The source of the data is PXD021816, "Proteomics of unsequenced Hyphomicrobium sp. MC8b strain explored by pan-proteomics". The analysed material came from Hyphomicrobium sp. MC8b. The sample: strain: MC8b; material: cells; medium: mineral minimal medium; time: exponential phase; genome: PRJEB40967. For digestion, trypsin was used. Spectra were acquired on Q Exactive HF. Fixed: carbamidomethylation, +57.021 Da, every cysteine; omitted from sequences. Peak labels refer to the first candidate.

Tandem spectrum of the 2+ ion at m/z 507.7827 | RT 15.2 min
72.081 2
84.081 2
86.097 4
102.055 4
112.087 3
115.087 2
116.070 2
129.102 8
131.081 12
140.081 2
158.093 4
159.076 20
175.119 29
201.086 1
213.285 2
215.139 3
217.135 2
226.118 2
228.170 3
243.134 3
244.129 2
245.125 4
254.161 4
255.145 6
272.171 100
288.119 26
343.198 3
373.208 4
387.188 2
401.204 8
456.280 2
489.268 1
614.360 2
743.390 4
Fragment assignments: no assignments
Assignment: unassigned